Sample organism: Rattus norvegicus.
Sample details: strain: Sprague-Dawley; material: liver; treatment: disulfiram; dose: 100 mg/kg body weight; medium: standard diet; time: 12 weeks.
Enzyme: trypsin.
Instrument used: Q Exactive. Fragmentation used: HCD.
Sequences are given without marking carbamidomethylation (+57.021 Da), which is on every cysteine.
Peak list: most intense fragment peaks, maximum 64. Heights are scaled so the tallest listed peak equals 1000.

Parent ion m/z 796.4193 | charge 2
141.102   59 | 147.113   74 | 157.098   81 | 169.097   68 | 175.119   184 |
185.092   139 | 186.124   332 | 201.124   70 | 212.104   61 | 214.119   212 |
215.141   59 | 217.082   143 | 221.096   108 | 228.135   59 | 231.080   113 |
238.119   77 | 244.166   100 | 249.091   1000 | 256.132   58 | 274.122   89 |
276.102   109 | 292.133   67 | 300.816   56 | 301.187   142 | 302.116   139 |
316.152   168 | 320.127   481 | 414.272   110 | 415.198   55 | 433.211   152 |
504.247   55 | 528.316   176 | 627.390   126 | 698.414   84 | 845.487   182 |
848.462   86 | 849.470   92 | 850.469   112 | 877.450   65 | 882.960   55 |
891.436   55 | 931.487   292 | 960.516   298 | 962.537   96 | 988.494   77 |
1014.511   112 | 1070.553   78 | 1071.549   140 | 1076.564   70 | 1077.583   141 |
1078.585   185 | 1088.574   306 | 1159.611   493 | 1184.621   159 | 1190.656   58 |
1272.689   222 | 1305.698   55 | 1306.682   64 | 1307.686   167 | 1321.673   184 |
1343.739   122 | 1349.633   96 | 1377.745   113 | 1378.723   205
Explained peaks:
147.113: y1+
185.092: b2-CH4SO+
186.124: int VN-CO
214.119: int VN
221.096: a2+
228.135: int NL
231.080: b2-H2O+
244.166: y2+
249.091: b2+
256.132: b3-CH4SO+
292.133: a3+
301.187: y3+
302.116: b3-H2O+
320.127: b3+
414.272: y4+
415.198: b4-H2O+
433.211: b4+
504.247: b5+
528.316: y5+
698.414: y7+
845.487: y8+
960.516: y9+
1070.553: y10-H2O+
1071.549: y10-NH3+
1088.574: y10+
1159.611: y11+
1272.689: y12+
1343.739: y13+
Proposed sequence: M(ox)TALAQDFAVNLGPK
How sure: fairly confident
Precursor mass error: +10.3 ppm
Cleavages seen: 12 of 14
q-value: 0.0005
Source protein: Carnitine O-palmitoyltransferase 1, liver isoform (Cpt1a, P32198)
Residues: 202-216
Measured neutral mass: 1590.824 Da